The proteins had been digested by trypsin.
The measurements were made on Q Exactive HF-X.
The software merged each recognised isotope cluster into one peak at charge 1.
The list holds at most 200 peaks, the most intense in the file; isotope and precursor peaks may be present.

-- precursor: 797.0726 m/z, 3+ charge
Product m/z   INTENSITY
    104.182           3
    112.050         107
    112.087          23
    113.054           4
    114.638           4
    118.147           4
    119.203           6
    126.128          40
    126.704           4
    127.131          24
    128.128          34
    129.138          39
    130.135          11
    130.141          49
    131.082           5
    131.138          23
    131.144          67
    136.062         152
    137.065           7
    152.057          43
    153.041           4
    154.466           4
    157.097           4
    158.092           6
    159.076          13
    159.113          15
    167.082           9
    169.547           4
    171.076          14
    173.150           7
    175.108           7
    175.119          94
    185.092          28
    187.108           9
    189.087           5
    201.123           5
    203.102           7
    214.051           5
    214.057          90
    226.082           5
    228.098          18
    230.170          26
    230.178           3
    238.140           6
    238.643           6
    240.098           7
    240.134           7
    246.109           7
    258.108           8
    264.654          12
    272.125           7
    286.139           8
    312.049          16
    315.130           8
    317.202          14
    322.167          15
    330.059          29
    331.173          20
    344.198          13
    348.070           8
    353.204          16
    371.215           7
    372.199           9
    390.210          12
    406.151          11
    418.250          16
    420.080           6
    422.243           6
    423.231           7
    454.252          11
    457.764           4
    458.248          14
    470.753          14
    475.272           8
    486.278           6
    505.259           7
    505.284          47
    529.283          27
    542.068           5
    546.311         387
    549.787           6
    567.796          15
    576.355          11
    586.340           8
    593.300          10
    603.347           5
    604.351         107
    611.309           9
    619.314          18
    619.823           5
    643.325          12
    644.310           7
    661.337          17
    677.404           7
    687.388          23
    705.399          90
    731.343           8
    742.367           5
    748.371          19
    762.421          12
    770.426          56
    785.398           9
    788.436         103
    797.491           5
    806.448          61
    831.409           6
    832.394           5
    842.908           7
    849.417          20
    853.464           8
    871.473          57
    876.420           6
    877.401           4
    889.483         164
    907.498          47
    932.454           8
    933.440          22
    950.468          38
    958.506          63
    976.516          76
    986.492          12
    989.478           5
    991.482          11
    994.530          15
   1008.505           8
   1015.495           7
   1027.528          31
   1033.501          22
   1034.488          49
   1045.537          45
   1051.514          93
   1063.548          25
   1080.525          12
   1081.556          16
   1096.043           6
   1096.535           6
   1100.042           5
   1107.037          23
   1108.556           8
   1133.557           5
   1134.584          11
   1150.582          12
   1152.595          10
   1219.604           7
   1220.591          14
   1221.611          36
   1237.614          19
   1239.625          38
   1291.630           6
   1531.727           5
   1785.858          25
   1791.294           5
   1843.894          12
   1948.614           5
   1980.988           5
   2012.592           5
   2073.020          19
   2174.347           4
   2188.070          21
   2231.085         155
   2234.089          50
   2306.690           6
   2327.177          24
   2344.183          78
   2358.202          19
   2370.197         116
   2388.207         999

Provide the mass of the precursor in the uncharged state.
2388.196 Da, calculated as (m/z − 1.00728) × 3.

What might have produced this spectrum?
(+229.16)-STSVTTTSSASVTTTSN(+0.98)ASGRR
Confidence: firm
Alternative assignments: none found

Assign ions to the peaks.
[(546.311, "y5"), (889.483, "b7-H2O"), (604.351, "b4"), (788.436, "b6-H2O"), (175.119, "y1"), (1051.514, "y10"), (705.399, "b5"), (976.516, "b8-H2O"), (131.144, "reporter"), (806.448, "b6"), (1034.488, "y10-NH3"), (130.141, "reporter"), (505.284, "b3"), (907.498, "b7"), (126.128, "reporter"), (129.138, "reporter"), (950.468, "y9"), (1239.625, "b11"), (1221.611, "b11-H2O"), (128.128, "reporter"), (185.092, "TT-H2O internal"), (529.283, "y5-NH3"), (230.170, "whole tag"), (1063.548, "b9-H2O"), (1785.858, "y18"), (127.131, "reporter"), (687.388, "b5-H2O"), (112.087, "immonium R-NH3"), (131.138, "reporter"), (933.440, "y9-NH3"), (1033.501, "y10-H2O"), (331.173, "y6 2+"), (849.417, "y8"), (1237.614, "y12"), (2073.020, "y21"), (748.371, "y7"), (228.098, "SSA-H2O internal"), (619.314, "y12 2+"), (661.337, "y6"), (418.250, "b2"), (1081.556, "b9"), (994.530, "b8"), (322.167, "y6-H2O 2+"), (159.113, "SV-CO internal"), (1220.591, "y12-NH3"), (458.248, "y4-NH3"), (171.076, "TS-H2O internal"), (317.202, "b1"), (159.076, "SA internal"), (643.325, "y6-H2O"), (264.654, "y5-H2O 2+"), (1843.894, "b17"), (986.492, "y20 2+"), (1150.582, "y11"), (1134.584, "b10-H2O"), (576.355, "a4"), (130.135, "reporter"), (1152.595, "b10"), (187.108, "SV internal"), (372.199, "ASGR internal"), (932.454, "y9-H2O"), (586.340, "b4-H2O"), (475.272, "y4"), (731.343, "y7-NH3"), (644.310, "y6-NH3"), (175.108, "TT-CO internal"), (1219.604, "y12-H2O"), (677.404, "a5"), (246.109, "SSA internal"), (371.215, "y3-NH3"), (203.102, "TT internal"), (842.908, "y17 2+"), (158.092, "y1-NH3"), (238.140, "y4 2+"), (1291.630, "y13-NH3"), (831.409, "y8-H2O"), (189.087, "TS internal"), (832.394, "y8-NH3"), (201.123, "VT internal"), (131.082, "SA-CO internal"), (1133.557, "y11-NH3")]

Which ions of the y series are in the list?
y1, y4, y5, y6, y7, y8, y9, y10, y11, y12, y17, y18, y20 and y21.

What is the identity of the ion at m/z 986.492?
The peak at m/z 986.492 is y20 2+: the last 20 residues (SVTTTSSASVTTTSNASGRR), charge 2+.

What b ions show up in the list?
b1, b2, b3, b4, b5, b6, b7, b8, b9, b10, b11 and b17.